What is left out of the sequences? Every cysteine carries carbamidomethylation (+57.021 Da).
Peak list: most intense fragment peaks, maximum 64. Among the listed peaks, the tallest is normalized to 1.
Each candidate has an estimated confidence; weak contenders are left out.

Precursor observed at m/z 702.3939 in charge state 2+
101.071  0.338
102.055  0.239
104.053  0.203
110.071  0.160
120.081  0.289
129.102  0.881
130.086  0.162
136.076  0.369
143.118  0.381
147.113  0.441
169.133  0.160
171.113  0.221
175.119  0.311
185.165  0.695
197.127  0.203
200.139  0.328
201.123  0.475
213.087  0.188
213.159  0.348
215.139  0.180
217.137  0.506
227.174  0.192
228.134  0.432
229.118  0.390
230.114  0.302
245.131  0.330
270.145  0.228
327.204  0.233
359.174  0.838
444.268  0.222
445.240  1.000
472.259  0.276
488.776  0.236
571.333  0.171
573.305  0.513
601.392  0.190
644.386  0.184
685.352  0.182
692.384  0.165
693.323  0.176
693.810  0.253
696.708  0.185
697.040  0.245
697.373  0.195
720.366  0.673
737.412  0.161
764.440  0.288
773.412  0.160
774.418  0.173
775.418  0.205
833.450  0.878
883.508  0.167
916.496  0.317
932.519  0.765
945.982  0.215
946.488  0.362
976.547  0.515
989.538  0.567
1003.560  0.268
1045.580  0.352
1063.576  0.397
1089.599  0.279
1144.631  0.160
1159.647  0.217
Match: MLNIVIFGAPGSGK
Reliability: 90%
Modifications: none
Chemical formula: C64H106N16O17S
Monoisotopic mass: 1402.7643 Da
Explained intensity: 36%
Cleavages seen: 7 of 13
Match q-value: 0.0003
Observed mass: 1402.773 Da
Order taken from the database: M1-L2, F7-A9, P10-G13
What each peak is: 147.113 is y1; 445.240 is y5; 720.366 is y8; 833.450 is y9; 932.519 is y10; 1159.647 is y12; 245.131 is b2; 359.174 is b3; 472.259 is b4; 129.102 is y1-H2O; 130.086 is y1-NH3; 217.137 is a2; 327.204 is int(NIV); 104.053 is imm M; 120.081 is imm F

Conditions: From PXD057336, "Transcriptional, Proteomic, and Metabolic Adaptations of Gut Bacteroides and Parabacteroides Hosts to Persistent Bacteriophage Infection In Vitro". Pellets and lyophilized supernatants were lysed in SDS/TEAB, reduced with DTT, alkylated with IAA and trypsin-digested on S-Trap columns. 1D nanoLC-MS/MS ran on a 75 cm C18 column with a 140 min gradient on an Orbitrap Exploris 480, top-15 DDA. Protease for the digest: trypsin. Fragmentation: HCD; instrument: Orbitrap Exploris 480.